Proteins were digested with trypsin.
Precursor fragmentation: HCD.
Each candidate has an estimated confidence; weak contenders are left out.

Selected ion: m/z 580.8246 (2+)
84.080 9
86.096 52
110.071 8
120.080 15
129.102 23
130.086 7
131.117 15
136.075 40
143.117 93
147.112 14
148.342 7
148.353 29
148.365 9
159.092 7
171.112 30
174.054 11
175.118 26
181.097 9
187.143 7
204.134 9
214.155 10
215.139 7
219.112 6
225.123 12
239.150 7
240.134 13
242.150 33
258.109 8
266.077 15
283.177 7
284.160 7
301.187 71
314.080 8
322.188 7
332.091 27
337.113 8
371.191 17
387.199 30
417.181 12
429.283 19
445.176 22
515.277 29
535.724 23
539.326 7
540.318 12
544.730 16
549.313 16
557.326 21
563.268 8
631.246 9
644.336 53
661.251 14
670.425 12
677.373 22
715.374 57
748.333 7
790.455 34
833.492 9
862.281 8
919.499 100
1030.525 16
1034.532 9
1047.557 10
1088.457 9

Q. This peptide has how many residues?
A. Number of residues: 9.

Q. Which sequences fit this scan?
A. IQELQNLFR (firm, 99%)

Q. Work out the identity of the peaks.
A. immonium L/I at 86.10; immonium F at 120.08; y1 at 175.12; a2 at 214.16; b2-NH3 at 225.12; b2 at 242.15; y2 at 322.19; b3 at 371.19; y8-H2O 2+ at 515.28; y4 at 549.31; y5 at 677.37; y6 at 790.46; y7 at 919.50; y8-NH3 at 1030.53; y8 at 1047.56